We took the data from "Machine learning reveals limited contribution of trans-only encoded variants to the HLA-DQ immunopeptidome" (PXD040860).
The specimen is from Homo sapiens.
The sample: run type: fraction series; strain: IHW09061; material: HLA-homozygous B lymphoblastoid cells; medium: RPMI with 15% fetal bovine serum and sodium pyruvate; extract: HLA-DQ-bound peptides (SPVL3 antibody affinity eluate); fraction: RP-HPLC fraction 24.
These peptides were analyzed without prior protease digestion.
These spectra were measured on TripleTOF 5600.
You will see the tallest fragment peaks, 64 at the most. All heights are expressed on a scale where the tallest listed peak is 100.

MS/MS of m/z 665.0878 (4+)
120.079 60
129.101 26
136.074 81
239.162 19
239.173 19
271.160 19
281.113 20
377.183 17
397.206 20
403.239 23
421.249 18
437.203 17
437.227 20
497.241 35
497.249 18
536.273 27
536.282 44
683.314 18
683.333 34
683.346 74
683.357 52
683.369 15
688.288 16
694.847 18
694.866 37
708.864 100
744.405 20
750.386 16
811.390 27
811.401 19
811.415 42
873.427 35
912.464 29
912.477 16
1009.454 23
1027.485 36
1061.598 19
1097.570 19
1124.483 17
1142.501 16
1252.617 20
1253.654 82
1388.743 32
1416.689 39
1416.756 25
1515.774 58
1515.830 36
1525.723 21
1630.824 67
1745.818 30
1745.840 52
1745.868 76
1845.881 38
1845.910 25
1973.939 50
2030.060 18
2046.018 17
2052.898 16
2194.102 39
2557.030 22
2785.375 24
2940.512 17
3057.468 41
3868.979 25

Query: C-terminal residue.
Aspartate, D.

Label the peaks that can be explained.
281.113 = y2 +FD | 536.282 = y4 +VR | 683.346 = y5 +F | 811.415 = y6 +Q | 912.464 = y7 +T | 1027.485 = y8 +D | 1142.501 = y9 +D | 497.249 = b5 | 750.386 = b7 +PR | 1097.570 = b10 +FIS | 1253.654 = b12 +VG | 1416.756 = b13 +Y | 708.864 = b13²⁺ | 1515.830 = b14 +V | 1630.824 = b15 +D | 1745.868 = b16 +D | 873.427 = b16²⁺ | 397.206 = y6-H2O²⁺ | 1009.454 = y8-H2O | 1124.483 = y9-H2O | 2046.018 = y17-H2O | 1388.743 = a13 | 377.183 = int TQF | 120.079 = imm(F) | 136.074 = imm(Y)

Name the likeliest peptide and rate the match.
1. PGRGEPRFISVGYVDDTQFVRFD 0.99

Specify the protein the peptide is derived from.
HLA class I histocompatibility antigen, B alpha chain (HLA-B, P01889), residues 39 to 61 (shared; other genes: 2).

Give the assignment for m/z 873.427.
The ion b16²⁺ accounts for m/z 873.427: the first 16 residues (PGRGEPRFISVGYVDD), charge 2+.